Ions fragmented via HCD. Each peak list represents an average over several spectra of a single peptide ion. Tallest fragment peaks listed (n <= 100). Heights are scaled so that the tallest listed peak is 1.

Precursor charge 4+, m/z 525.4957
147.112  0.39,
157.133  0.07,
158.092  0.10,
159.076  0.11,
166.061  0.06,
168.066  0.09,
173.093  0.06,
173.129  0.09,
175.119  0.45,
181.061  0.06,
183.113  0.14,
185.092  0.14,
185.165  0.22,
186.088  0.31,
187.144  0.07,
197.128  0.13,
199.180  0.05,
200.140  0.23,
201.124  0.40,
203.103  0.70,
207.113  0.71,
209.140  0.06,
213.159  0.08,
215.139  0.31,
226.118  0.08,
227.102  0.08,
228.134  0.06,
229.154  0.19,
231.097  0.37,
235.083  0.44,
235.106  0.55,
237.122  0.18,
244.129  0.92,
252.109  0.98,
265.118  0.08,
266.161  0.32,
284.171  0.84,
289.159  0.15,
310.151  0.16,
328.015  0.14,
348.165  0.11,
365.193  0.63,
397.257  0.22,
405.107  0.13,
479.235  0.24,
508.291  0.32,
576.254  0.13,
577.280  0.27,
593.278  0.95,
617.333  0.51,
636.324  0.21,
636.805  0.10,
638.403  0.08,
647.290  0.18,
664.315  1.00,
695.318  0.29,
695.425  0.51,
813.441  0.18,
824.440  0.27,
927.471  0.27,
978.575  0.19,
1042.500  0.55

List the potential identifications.
NHIGGNAYTEDCEGIQIHK 99%

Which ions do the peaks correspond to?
{"147.11": "y1", "158.09": "int. NA-CO", "186.09": "int. NA", "203.10": "int. TE-CO", "207.11": "int. AY-CO", "228.13": "int. IGG", "231.10": "int. TE", "235.08": "b2-NH3", "235.11": "int. AY", "237.12": "int. YT-CO", "252.11": "b2", "265.12": "int. YT", "266.16": "y2-H2O", "284.17": "y2", "365.19": "b3", "397.26": "y3", "405.11": "int. DCEG", "479.24": "b5", "508.29": "y4-NH3", "576.25": "b6-NH3", "593.28": "b6", "636.32": "a7", "636.81": "y11^2+", "638.40": "y5", "647.29": "b7-NH3", "664.32": "b7", "695.43": "y6", "927.47": "y8", "1042.50": "y9"}